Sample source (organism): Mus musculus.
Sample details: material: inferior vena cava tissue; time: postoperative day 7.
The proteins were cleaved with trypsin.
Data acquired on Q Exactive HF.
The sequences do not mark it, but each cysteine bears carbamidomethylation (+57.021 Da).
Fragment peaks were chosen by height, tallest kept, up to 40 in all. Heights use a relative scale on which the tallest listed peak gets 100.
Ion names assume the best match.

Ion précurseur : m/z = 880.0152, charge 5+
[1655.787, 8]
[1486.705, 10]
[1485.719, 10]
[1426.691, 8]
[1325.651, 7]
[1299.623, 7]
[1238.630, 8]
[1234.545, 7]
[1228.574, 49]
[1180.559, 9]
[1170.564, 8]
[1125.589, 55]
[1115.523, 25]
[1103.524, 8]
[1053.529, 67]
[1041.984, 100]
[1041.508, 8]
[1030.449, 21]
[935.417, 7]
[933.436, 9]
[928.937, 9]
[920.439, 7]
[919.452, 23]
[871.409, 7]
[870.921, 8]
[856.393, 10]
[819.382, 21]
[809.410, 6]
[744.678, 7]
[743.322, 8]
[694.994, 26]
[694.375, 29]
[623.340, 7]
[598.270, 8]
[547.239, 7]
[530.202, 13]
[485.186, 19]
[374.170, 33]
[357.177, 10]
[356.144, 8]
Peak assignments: y5 at 623.340 | y6 +A at 694.375 | y7 +D at 809.410 | y9 +PF at 1053.529 | y11 +GK at 1238.630 | y12 +S at 1325.651 | y13 +C at 1485.719 | y16++ +EEL at 928.937 | y18++ +PE at 1041.984 | y18+++ at 694.994 | y19++ +F at 1115.523 | y21++ +PE at 1228.574 | y21+++ at 819.382 | b3 +VEQ at 357.177 | b6 +QEE at 743.322 | b7 +I at 856.393 | b9 +LR at 1125.589 | b16++ at 920.439 | int(PEE) at 356.144 | int(PEF) at 374.170 | int(PEEE) at 485.186 | int(PEEEL) at 598.270
Best candidate: VEQQEEILRPDTTDQGTPEFPEEELCSGKPFDAFTDLK
Conf.: 90%
Could also be: none found
Formula: C191H291N47O70S
Explained intensity: 75%
Cleavages seen: 16 of 37
Observed mass: 4395.040 Da